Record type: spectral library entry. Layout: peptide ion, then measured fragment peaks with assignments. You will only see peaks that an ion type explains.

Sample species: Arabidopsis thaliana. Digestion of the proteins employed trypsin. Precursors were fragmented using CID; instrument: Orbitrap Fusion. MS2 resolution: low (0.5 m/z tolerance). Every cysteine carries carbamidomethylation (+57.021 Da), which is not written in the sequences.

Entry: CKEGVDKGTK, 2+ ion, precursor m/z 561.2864
* 271.12 -> 77 b(2)-H2O
* 272.05 -> 148 b(2)-NH3
* 289.06 -> 61 b(2)
* 305.03 -> 79 y(3)
* 401.16 -> 45 b(3)-NH3
* 415.23 -> 173 y(4)-H2O
* 418.17 -> 69 b(3)
* 433.32 -> 379 y(4)
* 552.18 -> 1000 prec-H2O++
* 647.39 -> 53 y(6)
* 689.38 -> 96 b(6)
* 704.46 -> 146 y(7)
* 815.34 -> 65 y(8)-H2O
* 817.26 -> 44 b(7)
* 833.39 -> 181 y(8)
Chance of being right: 99%

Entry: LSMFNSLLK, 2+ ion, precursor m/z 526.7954
* 173.11 -> 77 a(2)
* 200.97 -> 106 b(2)
* 314.12 -> 101 b(3)-H2O
* 426.72 -> 264 y(7)++
* 451.18 -> 50 a(4)
* 517.75 -> 1000 prec-H2O++
* 574.34 -> 157 y(5)
* 721.36 -> 267 y(6)
* 852.44 -> 659 y(7)
* 906.45 -> 48 b(8)
* 939.58 -> 217 y(8)
* 940.49 -> 72 y(8) M+1
Chance of being right: 99%